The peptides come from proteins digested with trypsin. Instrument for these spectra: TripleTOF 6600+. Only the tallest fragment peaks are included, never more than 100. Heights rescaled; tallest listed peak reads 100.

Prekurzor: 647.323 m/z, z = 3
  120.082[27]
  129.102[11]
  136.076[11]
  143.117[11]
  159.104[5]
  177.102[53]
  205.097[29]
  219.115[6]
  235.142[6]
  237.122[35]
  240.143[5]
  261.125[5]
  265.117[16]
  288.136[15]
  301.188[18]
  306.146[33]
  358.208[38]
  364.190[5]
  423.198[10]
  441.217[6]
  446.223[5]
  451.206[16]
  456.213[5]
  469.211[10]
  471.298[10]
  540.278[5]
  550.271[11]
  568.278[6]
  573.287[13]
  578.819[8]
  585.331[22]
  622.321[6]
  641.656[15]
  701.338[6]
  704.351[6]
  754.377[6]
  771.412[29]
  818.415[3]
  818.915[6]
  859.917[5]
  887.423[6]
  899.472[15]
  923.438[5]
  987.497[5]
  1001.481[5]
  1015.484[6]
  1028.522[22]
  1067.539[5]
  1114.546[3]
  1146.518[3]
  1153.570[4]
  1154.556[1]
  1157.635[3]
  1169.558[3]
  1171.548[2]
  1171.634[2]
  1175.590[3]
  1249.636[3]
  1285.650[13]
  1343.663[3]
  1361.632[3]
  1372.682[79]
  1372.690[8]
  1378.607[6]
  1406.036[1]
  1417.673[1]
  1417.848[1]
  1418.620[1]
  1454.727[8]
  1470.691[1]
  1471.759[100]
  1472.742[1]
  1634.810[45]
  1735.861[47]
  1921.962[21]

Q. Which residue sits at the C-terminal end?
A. Lysine, i.e. K.

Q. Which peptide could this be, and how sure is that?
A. GFTYVSEKEQWNIGPGK, confident

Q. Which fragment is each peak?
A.
1471.76 y13
1372.68 y12
177.10 a2
1735.86 y15
1634.81 y14
358.21 y4
237.12 internal TY-CO
306.15 b3
771.41 y7
205.10 b2
120.08 F immonium
585.33 y6
1028.52 y9
301.19 y3
451.21 b4-H2O
265.12 internal TY
641.66 precursor-NH3+++
288.14 b3-H2O
899.47 y8
1285.65 y11
129.10 y1-H2O
136.08 Y immonium
550.27 b5-H2O
469.21 b4
471.30 y5
1454.73 y13-NH3
578.82 y10++
441.22 a4
568.28 b5
754.38 y7-NH3
364.19 internal TYV
859.92 b15-H2O++
1169.56 b10